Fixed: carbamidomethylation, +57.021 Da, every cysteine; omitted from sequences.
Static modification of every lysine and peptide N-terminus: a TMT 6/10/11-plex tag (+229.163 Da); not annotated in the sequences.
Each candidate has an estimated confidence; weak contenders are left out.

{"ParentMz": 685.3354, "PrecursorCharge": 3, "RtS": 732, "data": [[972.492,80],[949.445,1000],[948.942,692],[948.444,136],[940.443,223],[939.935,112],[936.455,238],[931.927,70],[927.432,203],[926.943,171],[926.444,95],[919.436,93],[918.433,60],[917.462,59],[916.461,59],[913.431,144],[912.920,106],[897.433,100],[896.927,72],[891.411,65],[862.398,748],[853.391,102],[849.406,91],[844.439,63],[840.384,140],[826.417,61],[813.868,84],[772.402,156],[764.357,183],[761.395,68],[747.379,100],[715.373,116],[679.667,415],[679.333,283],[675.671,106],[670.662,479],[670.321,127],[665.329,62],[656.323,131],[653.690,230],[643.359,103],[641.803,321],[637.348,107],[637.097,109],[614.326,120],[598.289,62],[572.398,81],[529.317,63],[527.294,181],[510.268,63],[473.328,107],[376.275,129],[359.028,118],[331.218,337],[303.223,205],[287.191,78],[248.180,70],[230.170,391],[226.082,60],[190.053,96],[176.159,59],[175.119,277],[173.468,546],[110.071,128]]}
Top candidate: unidentified

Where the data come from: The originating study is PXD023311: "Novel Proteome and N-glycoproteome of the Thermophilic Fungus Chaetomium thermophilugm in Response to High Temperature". The sample material stems from Thermochaetoides thermophila. Conditions of this sample: strain: CGMCC 3.17990; material: mycelium; medium: CCM medium; time: 3 days growth; temperature: 30, 50 and 55 °C mixed in one TMT set; fraction: 4. The peptides come from proteins digested with trypsin. Fragmentation: HCD; instrument: Q Exactive Plus.